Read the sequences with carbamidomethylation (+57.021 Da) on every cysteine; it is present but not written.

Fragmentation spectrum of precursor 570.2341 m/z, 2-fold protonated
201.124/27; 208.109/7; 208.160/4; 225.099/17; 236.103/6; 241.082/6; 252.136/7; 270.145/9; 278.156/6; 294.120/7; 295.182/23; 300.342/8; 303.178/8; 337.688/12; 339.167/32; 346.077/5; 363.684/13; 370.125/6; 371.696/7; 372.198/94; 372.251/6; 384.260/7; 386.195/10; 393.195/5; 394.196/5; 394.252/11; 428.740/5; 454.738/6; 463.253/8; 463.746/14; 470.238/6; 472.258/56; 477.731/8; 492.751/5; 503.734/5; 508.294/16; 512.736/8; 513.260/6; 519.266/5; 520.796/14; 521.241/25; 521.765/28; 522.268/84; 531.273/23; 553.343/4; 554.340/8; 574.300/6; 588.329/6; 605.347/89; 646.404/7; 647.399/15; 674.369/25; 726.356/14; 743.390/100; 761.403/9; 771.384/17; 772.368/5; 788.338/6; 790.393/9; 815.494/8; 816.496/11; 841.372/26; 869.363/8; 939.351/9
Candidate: SIS[Phospho]S[Phospho]PNVNR[Label:13C(6)]
Estimated probability: 0.95
Formula: C33[13C]6H70N14O21P2 | Precursor error: +1.8 ppm | Cleavages seen: 5 of 8 | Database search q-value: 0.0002 | From protein: Kinesin-like protein KIF13B (KIF13B, Q9NQT8) | Neutral mass: 1138.454 Da
Fragment annotation:
201.124/27 (b2); 208.109/7 (?); 208.160/4 (?); 225.099/17 (?); 236.103/6 (?); 241.082/6 (?); 252.136/7 (?); 270.145/9 (b3-H3PO4); 278.156/6 (y2-NH3); 294.120/7 (?); 295.182/23 (y2); 300.342/8 (?); 303.178/8 (y5++); 337.688/12 (y6-H3PO4++); 339.167/32 (?); 346.077/5 (?); 363.684/13 (?); 370.125/6 (?); 371.696/7 (?); 372.198/94 (?); 372.251/6 (?); 384.260/7 (?); 386.195/10 (?); 393.195/5 (?); 394.196/5 (?); 394.252/11 (y3); 428.740/5 (?); 454.738/6 (?); 463.253/8 (?); 463.746/14 (?); 470.238/6 (?); 472.258/56 (?); 477.731/8 (y8-H3PO4++); 492.751/5 (?); 503.734/5 (?); 508.294/16 (y4); 512.736/8 (?); 513.260/6 (?); 519.266/5 (?); 520.796/14 (?); 521.241/25 (p-H3PO4++); 521.765/28 (?); 522.268/84 (?); 531.273/23 (?); 553.343/4 (?); 554.340/8 (?); 574.300/6 (?); 588.329/6 (y5-NH3); 605.347/89 (y5); 646.404/7 (?); 647.399/15 (?); 674.369/25 (y6-H3PO4); 726.356/14 (?); 743.390/100 (?); 761.403/9 (?); 771.384/17 (?); 772.368/5 (?); 788.338/6 (?); 790.393/9 (?); 815.494/8 (?); 816.496/11 (?); 841.372/26 (y7-H3PO4); 869.363/8 (?); 939.351/9 (y7)

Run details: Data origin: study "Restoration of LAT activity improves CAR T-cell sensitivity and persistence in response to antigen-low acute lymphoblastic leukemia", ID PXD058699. The sample originates from Homo sapiens. Experimental condition: strain: Jurkat (CD22BBz CAR clone) co-incubated with NALM6; material: cells; time: 15 min co-incubation; extract: phosphopeptides (TiO2 and Fe-NTA enrichment); fraction: high pH fraction 6. Digestion was done with trypsin. MS instrument: Q Exactive HF-X | fragmentation: HCD.